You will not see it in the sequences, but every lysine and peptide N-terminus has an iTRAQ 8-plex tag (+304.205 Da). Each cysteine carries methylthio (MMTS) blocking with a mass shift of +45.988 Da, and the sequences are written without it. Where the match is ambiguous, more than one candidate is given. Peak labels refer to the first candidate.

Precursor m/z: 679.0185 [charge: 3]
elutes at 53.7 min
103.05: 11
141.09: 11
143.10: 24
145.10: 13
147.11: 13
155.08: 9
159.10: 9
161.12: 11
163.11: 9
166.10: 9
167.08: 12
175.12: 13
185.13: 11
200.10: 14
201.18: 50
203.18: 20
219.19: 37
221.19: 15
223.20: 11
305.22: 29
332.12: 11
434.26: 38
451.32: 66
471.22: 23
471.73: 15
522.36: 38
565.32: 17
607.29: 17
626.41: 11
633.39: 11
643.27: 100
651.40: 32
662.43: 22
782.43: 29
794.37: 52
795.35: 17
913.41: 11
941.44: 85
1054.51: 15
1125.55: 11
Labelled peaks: 451.32: y1, 522.36: y2, 651.40: y3, 782.43: y4, 434.26: b1, 794.37: b4, 941.44: b5, 1054.51: b6, 1125.55: b7, 633.39: y3-H2O, 332.12: int. MEA
Possible peptides:
1) EMDNFLAQMEAK (confidence 99%)
Modifications: only the fixed ones; Calculated mass: 2034.0376 Da; Precursor error: -1.9 ppm; Share of listed intensity explained: 41%; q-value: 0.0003; Protein: DnaJ homolog subfamily C member 9 (DNAJC9, Q8WXX5); Protein's organism: Homo sapiens; Precursor neutral mass: 2034.034 Da

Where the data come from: Taxon: Homo sapiens. Conditions of this sample: strain: Calu-3; material: cells. Proteolytic enzyme: trypsin. Instrument = TripleTOF 5600.